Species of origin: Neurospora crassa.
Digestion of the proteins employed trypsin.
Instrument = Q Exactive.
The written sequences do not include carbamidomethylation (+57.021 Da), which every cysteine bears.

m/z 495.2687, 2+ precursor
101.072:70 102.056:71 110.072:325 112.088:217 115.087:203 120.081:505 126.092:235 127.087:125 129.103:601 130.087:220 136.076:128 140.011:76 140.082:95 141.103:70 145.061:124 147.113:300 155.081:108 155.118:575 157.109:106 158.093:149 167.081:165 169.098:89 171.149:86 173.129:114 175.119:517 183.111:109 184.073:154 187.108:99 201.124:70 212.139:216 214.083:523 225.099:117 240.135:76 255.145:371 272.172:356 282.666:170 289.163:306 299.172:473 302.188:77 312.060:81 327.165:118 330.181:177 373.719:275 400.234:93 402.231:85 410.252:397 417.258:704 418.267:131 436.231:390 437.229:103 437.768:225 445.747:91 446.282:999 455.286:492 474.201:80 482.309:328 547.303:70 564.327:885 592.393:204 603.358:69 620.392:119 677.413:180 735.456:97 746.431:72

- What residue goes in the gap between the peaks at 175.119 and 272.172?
  That is a gap of 97.053, so it matches proline (P) (residue mass 97.053).

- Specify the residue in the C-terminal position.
  Arginine, symbol R.

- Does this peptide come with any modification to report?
  Yep: phosphorylation on S4.

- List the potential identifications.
  RALS(ph)PLPR
Chance of being right: 99%

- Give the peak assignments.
  precursor-H3PO4^2 446.282
y1 175.119
b4-H3PO4 410.252
y2-NH3 255.145
y2 272.172
y4 482.309
Imm-R-NH3 112.088
y1-NH3 158.093
b6-H3PO4 620.392
y1-H2O 157.109
y7-H3PO4 735.456